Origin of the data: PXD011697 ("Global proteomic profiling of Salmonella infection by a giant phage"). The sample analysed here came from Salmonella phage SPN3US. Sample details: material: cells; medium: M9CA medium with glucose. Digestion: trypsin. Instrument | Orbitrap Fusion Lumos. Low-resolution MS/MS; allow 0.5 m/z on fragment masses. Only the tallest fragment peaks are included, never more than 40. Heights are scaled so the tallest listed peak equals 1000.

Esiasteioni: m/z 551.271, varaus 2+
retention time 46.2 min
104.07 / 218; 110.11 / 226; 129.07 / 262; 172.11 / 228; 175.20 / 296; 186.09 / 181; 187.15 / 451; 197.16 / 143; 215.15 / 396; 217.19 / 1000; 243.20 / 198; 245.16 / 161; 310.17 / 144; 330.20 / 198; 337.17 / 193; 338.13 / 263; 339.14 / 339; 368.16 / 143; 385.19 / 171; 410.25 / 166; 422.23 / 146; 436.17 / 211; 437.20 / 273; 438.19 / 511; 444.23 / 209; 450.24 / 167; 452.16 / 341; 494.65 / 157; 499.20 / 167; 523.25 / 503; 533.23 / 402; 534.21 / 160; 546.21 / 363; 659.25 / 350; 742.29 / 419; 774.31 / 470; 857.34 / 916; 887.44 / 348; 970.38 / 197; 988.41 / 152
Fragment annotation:
y1 175.20
a2 217.19
b2 245.16
y3-NH3 368.16
y3 385.19
y4 499.20
y7 742.29
y8 857.34
y9 970.38
Peptide candidates:
  MLDGGENPLR: 99%
Mods: none
Formula: C45H76N14O16S
Share of listed intensity explained: 29%
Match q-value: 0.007
Measured neutral mass: 1100.527 Da